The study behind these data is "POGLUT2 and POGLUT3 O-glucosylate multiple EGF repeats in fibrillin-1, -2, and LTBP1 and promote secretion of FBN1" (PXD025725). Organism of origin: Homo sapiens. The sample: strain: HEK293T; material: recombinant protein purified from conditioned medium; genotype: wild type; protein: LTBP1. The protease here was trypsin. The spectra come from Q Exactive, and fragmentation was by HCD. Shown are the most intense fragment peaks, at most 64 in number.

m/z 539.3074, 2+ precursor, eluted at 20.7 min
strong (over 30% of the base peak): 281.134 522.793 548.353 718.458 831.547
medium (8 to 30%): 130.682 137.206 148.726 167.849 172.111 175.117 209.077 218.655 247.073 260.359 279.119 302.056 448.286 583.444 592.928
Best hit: MDLGLLFLR - 99%
Modified residues: none | Calculated monoisotopic mass: 1076.6052 Da | Matched intensity: 39% | Bonds covered: 4 of 8 | Protein: Semaphorin-3E (SEMA3E, O15041) | Position in protein: 635-643 | Species: Homo sapiens | Order not fixed by the main ion series: M1-D2, G4-L5, L6-L8
Peak assignments:
| m/z | ion |
|---|---|
| 175.12 | y1 |
| 247.07 | b2 |
| 548.35 | y4 |
| 718.46 | y6 |
| 831.55 | y7 |